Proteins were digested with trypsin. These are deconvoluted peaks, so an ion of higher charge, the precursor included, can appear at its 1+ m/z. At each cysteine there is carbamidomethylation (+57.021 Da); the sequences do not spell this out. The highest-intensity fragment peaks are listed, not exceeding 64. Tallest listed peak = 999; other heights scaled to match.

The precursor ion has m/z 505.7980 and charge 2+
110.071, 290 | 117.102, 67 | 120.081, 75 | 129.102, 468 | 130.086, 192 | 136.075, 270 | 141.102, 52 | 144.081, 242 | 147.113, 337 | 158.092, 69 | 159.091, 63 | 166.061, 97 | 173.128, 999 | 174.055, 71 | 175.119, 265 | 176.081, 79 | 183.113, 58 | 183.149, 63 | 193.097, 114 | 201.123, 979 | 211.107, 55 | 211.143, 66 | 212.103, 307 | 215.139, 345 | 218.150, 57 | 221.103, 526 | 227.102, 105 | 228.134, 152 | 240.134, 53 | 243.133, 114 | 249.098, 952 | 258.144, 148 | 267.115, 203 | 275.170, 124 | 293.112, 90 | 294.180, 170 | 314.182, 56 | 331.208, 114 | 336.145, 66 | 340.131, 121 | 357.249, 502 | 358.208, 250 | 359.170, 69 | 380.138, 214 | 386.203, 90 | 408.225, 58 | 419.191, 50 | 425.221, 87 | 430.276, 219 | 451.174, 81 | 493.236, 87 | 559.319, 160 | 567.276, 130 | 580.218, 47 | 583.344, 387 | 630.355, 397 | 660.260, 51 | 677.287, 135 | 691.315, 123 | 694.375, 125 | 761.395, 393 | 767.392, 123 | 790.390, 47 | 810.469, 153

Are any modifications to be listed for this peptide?
None.

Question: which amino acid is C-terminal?
K, that is, lysine.

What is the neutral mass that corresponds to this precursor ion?
1009.581 Da, i.e. (m/z − 1.00728) × 2.

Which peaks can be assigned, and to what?
ion	m/z
y1-H2O	129.102
y1-NH3	130.086
y1	147.113
a2	173.128
b2-H2O	183.113
b2	201.123
y3	357.249
y5	583.344
y6-NH3	694.375
y7	810.469

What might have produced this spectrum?
* TVVQPEPLK (95%)

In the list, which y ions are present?
y1, y3, y5 and y7.

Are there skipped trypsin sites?
No missed cleavages.